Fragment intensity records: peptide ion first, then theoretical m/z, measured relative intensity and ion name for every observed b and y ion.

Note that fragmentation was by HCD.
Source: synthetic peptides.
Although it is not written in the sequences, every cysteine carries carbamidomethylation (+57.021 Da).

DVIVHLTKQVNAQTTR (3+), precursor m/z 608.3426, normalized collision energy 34
175.12 28 y1
215.10 66 b2
276.17 6 y2
328.19 45 b3
339.20 2 b6^2
377.21 16 y3
427.26 7 b4
505.27 30 y4
517.80 6 b9^2
523.29 10 y9^2
564.31 19 b5
573.81 16 y10^2
576.31 56 y5
624.36 2 b11^2
630.36 21 y11^2
677.40 14 b6
690.35 100 y6
698.89 74 y12^2
748.42 28 y13^2
778.45 8 b7
789.42 59 y7
804.96 19 y14^2
906.54 7 b8
917.48 34 y8
1034.60 4 b9
1045.57 18 y9
1146.62 41 y10
1259.71 17 y11

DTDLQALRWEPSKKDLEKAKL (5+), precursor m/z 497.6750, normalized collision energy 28
132.10 11 y1
217.08 33 b2
260.20 4 y2
331.23 3 y3
332.11 7 b3
351.23 5 y6^2
419.59 24 y11^3
459.33 2 y4
472.79 4 y8^2
536.84 2 y9^2
576.66 7 y14^3
580.36 4 y10^2
614.36 13 y15^3
628.88 38 y11^2
638.04 77 y16^3
680.72 100 y17^3
718.42 8 y18^3
756.76 3 y19^3
786.44 5 y13^2
816.48 4 y7

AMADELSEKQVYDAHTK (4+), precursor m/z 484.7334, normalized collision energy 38
147.11 28 y1
193.11 10 y3^2
203.08 67 b2
228.63 9 y4^2
248.16 70 y2
274.12 3 b3
367.68 3 y6^2
385.22 62 y3
389.15 3 b4
456.26 86 y4
518.19 2 b5
545.29 19 y9^2
571.28 74 y5
653.33 18 y11^2
709.87 9 y12^2
734.35 100 y6
774.39 4 y13^2
831.90 3 y14^2
833.42 66 y7
961.47 35 y8
1089.57 16 y9
1218.61 3 y10
1305.64 10 y11

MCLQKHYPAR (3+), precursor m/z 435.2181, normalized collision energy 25
175.12 5 y1
253.64 2 y4^2
292.08 16 b2
322.17 10 y5^2
343.21 40 y3
386.22 5 y6^2
399.69 5 b6^2
405.16 2 b3
450.25 7 y7^2
481.22 9 b7^2
506.27 21 y4
506.79 59 y8^2
586.80 100 y9^2
643.33 14 y5
771.43 5 y6

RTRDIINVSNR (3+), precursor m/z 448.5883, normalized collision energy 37
175.12 87 y1
207.63 9 b3^2
265.15 100 b4^2
289.16 5 y2
321.69 6 b5^2
376.19 40 y3
378.23 5 b6^2
435.25 38 b7^2
475.26 26 y4
484.79 14 b8^2
528.30 11 b9^2
585.32 10 b10^2
589.31 64 y5
594.33 15 y10^2
702.39 19 y6
815.47 20 y7
930.50 5 y8

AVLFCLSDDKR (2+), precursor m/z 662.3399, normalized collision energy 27
171.11 43 b2
175.12 7 y1
284.20 46 b3
303.21 46 y2
418.24 7 y3
431.27 7 b4
447.21 14 y7^2
520.75 54 y8^2
533.27 7 y4
577.29 100 y9^2
591.30 7 b5
620.30 32 y5
626.82 11 y10^2
733.38 32 y6
893.41 61 y7
1021.47 7 b9
1040.48 50 y8
1153.57 25 y9